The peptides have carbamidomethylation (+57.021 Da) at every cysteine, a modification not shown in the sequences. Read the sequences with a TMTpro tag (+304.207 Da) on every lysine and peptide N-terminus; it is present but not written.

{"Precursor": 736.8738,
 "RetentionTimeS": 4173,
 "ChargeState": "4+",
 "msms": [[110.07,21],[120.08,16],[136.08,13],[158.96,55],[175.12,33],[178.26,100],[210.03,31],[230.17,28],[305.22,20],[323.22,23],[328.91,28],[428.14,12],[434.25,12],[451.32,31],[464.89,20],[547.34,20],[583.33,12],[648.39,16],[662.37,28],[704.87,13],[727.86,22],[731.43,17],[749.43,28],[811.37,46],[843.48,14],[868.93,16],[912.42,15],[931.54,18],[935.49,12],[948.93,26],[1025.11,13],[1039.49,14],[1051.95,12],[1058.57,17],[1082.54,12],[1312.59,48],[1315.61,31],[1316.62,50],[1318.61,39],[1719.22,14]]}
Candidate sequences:
1) LETTLSVCAEEPDHSQLFTHLGR | fairly high
Modified residues: only the fixed ones
Chemical formula: C121[13C]7H203N33[15N]2O42S
Theoretical neutral mass: 2943.4721 Da
Error: -2.0 ppm
Matched intensity: 27%
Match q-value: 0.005
Protein match: TNFAIP3-interacting protein 1 (Tnip1, Q9WUU8)
Species: Mus musculus
Measured neutral mass: 2943.466 Da
Matched peaks: y1 at 175.12, y5 at 583.33, y7 at 843.48, y9 at 1058.57, y15^2 at 868.93, y16^2 at 948.93, b2 at 547.34, b3 at 648.39, b4 at 749.43, b4-H2O at 731.43, b6-H2O at 931.54, Imm-H at 110.07, Imm-F at 120.08, intact tag at 305.22

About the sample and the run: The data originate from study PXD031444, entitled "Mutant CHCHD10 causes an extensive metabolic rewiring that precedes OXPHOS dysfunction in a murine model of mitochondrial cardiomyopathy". The analysed material came from Mus musculus. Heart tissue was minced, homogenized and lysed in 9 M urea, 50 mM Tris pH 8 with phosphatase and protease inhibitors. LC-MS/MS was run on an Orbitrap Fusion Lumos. Recorded for this sample: material: heart. Protein cleavage by trypsin. Acquisition: HCD on Orbitrap Fusion Lumos.